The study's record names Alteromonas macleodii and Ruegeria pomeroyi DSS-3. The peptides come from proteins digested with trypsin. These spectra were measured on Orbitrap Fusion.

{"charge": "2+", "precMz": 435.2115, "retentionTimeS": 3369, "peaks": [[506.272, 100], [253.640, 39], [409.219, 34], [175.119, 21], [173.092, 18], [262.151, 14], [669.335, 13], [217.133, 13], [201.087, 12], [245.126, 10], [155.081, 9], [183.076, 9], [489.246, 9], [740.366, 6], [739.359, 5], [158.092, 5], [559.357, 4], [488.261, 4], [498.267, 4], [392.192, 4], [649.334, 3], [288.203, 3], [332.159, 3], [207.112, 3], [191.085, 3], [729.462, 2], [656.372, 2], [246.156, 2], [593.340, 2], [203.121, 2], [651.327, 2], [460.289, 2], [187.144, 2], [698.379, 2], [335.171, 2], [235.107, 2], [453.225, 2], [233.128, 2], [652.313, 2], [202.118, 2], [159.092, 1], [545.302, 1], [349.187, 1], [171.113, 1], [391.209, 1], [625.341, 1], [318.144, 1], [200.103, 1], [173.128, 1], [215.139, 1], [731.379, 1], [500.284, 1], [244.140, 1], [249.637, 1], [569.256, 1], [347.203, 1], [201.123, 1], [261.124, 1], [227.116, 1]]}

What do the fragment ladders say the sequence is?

Since the precursor at m/z 435.2115 has charge 2+, its neutral mass is 868.408 Da.

The y-ion series, read from the C-terminus, with a start of 19.018 (water plus a proton):
y1 175.119: +156.101 = R
y2 262.151: +87.032 = S
y3 409.219: +147.068 = F
y4 506.272: +97.053 = P
y5 669.335: +163.063 = Y
y6 740.366: +71.031 = A
Beyond the last y ion, up to the whole peptide (MH+): 129.05 = E

The matched peptide is EAYPFSR, calculated mass 868.408 Da.

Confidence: 99%
Fragment ions:
- y4, 506.272
- y4^2, 253.640
- y3, 409.219
- y1, 175.119
- a2, 173.092
- y2, 262.151
- y5, 669.335
- b2, 201.087
- y2-17, 245.126
- b2-18, 183.076
- y4-17, 489.246
- y6, 740.366
- y1-17, 158.092
- y4-18, 488.261
- y3-17, 392.192
- int AYP, 332.159
- int AY-28, 207.112
- y5-18, 651.327
- y5^2, 335.171
- int AY, 235.107
- int YP-28, 233.128
- y5-17, 652.313
- y3-18, 391.209
- y2-18, 244.140
- int YP, 261.124